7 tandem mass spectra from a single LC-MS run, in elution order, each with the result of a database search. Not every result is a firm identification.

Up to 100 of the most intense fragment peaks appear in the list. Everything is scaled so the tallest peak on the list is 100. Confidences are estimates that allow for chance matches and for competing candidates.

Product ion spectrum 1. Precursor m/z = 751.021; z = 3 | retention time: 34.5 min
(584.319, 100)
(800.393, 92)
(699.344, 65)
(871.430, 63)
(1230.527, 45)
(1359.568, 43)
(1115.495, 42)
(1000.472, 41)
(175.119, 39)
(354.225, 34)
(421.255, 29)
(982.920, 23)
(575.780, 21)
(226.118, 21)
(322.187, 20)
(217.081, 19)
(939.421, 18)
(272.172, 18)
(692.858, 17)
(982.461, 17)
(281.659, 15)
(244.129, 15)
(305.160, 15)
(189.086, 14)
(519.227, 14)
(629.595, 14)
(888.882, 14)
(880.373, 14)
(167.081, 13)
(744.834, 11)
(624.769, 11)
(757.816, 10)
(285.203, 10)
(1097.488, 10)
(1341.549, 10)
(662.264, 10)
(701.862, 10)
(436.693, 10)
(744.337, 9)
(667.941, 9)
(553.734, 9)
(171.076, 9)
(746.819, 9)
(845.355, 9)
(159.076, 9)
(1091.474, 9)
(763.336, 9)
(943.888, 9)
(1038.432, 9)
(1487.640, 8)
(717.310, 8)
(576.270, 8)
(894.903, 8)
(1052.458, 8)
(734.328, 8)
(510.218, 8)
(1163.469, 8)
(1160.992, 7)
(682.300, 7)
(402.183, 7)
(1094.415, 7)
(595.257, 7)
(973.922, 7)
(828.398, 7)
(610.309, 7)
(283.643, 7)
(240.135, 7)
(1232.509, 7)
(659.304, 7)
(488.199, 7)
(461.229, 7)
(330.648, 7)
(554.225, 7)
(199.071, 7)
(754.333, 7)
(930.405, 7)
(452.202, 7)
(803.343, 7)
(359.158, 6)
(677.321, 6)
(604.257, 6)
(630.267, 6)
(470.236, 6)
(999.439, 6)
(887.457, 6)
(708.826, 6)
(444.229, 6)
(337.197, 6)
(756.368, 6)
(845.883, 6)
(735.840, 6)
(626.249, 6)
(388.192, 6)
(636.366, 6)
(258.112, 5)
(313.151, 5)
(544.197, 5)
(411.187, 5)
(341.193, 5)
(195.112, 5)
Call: unassigned

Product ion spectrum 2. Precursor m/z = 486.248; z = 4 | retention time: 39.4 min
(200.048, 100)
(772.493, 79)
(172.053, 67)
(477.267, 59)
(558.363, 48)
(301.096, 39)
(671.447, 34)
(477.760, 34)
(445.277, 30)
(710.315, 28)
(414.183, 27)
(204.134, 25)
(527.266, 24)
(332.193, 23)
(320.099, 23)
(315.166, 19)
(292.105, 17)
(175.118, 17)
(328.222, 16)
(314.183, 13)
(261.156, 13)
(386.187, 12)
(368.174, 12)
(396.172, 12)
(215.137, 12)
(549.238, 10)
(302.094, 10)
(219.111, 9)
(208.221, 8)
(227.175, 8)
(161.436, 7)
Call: unknown

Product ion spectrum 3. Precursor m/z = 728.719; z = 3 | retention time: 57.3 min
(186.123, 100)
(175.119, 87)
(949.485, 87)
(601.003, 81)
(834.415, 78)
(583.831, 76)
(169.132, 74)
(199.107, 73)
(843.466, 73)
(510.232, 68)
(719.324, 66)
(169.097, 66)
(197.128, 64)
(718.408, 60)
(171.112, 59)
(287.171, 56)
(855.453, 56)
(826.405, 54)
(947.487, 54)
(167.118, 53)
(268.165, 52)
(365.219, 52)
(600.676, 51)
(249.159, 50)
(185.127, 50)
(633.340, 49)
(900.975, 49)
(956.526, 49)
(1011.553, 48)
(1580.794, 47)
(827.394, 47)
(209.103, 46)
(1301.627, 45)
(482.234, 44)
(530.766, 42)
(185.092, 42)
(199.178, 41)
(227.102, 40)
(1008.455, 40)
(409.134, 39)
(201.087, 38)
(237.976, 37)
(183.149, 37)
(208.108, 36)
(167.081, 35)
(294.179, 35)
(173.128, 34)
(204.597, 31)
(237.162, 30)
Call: GKTPPVAVTS[Phospho]PITHTAQSALK
Reliability: 0.70
Next best: GKTPPVAVT[Phospho]SPITHTAQSALK (prob. 0.15)
These differ only in where the modification sits.
Identified fragments, assuming the first: 169.097 [b2-NH3+] | 186.123 [b2+] | 268.165 [int(PVA)] | 287.171 [b3+] | 294.179 [int(PPV)] | 365.219 [int(PPVA)] | 583.831 [y11++] | 718.408 [y7+] | 855.453 [y8+] | 900.975 [y17++] | 949.485 [y18++] | 956.526 [y9+]

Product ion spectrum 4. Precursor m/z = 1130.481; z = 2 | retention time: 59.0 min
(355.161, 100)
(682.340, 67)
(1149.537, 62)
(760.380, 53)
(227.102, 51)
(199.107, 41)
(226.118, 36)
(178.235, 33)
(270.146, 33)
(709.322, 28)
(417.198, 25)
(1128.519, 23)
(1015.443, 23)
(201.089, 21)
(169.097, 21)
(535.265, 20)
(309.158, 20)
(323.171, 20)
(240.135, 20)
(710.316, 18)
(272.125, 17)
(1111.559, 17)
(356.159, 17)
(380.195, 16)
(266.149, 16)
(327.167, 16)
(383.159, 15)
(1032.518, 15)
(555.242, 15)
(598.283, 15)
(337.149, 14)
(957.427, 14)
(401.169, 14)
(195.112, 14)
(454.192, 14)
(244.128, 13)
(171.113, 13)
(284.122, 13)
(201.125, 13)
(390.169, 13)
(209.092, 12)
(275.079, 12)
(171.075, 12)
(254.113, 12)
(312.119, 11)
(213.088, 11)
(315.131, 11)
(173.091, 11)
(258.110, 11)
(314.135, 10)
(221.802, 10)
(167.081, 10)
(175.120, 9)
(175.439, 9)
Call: no peptide assigned

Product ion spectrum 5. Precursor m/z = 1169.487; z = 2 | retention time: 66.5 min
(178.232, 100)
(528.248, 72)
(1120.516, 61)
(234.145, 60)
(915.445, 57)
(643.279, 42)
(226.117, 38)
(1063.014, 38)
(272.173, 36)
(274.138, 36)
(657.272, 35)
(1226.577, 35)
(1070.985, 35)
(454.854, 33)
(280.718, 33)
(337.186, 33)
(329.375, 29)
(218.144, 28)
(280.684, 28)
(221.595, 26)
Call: not identified

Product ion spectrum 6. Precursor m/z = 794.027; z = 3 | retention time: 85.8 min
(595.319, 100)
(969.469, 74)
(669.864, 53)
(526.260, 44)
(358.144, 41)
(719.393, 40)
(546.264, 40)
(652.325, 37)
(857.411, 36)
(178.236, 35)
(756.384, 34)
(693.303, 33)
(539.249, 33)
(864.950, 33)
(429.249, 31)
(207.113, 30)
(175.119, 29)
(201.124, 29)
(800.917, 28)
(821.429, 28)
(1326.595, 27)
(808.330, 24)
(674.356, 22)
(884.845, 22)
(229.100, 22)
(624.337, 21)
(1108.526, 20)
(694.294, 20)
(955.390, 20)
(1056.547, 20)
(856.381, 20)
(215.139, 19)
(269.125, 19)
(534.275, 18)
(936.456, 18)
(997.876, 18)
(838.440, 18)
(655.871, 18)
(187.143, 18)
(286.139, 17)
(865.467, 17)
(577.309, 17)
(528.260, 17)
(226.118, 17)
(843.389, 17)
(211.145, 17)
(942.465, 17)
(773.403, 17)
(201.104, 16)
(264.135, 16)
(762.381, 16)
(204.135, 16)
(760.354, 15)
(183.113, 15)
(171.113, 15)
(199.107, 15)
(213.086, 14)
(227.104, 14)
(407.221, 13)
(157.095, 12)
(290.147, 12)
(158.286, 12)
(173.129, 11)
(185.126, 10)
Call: GPYPPSQEIPMEVFDPS[Phospho]PQGK
Reliability: 0.90
Formula: C104H155N24O36PS
Calculated mass: 2379.0494 Da
Intensity explained: 30%
Backbone bonds with an ion: 8 of 20
Residues whose order the peaks leave open: G1-E8, P10-E12, P16-S17, P18-Q19, G20-K21
Identified fragments: 204.135 [y2+] | 290.147 [a3+] | 358.144 [int(PME)] | 429.249 [y4+] | 539.249 [int(PPSQE)] | 595.319 [y6-H3PO4+] | 693.303 [y6+] | 808.330 [y7+] | 856.381 [b8+] | 857.411 [y8-H3PO4+] | 955.390 [y8+] | 969.469 [b9+] | 1326.595 [b12+]

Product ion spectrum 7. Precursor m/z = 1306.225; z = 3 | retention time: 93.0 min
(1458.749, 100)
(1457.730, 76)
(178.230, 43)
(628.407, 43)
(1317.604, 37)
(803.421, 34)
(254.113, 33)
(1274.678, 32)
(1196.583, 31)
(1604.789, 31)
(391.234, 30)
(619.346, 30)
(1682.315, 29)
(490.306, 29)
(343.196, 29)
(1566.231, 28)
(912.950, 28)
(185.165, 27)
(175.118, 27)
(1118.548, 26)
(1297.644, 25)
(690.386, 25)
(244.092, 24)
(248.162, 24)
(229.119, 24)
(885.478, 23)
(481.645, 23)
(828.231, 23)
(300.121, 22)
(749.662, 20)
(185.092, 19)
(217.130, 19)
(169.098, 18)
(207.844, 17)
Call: no peptide assigned

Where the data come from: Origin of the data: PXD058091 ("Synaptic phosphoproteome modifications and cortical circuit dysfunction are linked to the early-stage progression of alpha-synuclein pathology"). Species sampled: Mus musculus. Conditions of this sample: strain: C57; material: sensorimotor cortex homogenate; treatment: alpha-synuclein preformed fibrils; time: 3 months post-injection; extract: phosphopeptide enrichment (PolyMAC). The digesting enzyme was trypsin. For these measurements the instrument was Orbitrap Fusion Lumos and fragmentation was done by HCD.